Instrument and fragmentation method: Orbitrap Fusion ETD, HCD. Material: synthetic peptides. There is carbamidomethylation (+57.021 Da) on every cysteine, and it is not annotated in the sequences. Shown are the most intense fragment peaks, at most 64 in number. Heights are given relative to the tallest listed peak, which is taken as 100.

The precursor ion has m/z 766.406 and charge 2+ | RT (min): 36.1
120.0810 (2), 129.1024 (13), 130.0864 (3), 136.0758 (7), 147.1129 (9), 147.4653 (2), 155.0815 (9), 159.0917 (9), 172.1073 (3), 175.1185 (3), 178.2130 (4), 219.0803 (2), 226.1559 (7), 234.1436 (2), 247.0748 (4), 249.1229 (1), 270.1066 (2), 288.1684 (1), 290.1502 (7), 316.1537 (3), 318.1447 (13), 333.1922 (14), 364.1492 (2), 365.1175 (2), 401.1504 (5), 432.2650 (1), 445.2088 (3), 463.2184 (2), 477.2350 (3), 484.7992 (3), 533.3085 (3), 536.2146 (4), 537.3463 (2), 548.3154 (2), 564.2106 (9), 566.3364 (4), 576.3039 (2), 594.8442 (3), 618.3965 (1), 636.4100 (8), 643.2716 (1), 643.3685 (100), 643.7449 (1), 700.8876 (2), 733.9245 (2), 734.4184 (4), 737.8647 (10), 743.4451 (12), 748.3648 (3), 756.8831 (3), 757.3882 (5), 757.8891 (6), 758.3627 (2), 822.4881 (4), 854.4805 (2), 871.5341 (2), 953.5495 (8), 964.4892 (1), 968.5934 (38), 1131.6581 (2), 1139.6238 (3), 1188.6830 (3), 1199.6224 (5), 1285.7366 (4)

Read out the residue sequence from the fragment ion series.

A neutral mass of 1530.797 Da follows from the precursor at m/z 766.406 with charge 2+.

y ladder as read from the C-terminus, with water plus a proton (19.018) as the base:
y1 147.1129: +128.0951 = K
y2 333.1922: +186.0793 = W
y3 432.2650: +99.0728 = V
y4 533.3085: +101.0435 = T
y6 743.4451: +210.1366 = a mass that would fit L/I + P
y7 871.5341: +128.0890 = K
y8 968.5934: +97.0593 = P
y9 1131.6581: +163.0647 = Y
y10 1188.6830: +57.0249 = G
y11 1285.7366: +97.0536 = P
Mass difference, last y ion to MH+: 246.07 = a mass that would fit D + M

b ions read from the N-terminal end; the starting point is a proton (1.007):
b2 247.0748: +246.0675 = a mass that would fit D + M
b4 401.1504: +154.0756 = a mass that would fit G + P
b5 564.2106: +163.0602 = Y
b? 1199.6224: +635.4118 = a gap (residues unknown)
End of the b ladder to MH+ - H2O: 314.17 = a mass that would fit K + W

What the steps support is (246.0675 Da)PGYPK(210.1366 Da)TVWK; they leave the rest open.

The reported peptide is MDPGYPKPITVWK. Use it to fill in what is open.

246.0675 = MD (calculated 246.067)
210.1366 = PI (calculated 210.137)
Its calculated mass is 1530.790 Da, and the precursor gives 1530.797.

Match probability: 0.99
Interpreted peaks: y1-H2O (129.1024), y1-NH3 (130.0864), immonium Y (136.0758), y1 (147.1129), int PG (155.0815), immonium W (159.0917), a2 (219.0803), int PK (226.1559), b2 (247.0748), int DPG (270.1066), int PGY (318.1447), y2 (333.1922), b4 (401.1504), y3 (432.2650), y8(2+) (484.7992), y4 (533.3085), a5 (536.2146), int PKPIT (537.3463), b5 (564.2106), y9(2+) (566.3364), y10(2+) (594.8442), int PKPITV (636.4100), y11(2+) (643.3685), y12(2+) (700.8876), y6 (743.4451), precursor-H2O(2+) (757.3882), precursor-NH3(2+) (757.8891), y7 (871.5341), y8 (968.5934), y9 (1131.6581), y10 (1188.6830), b11 (1199.6224), y11 (1285.7366)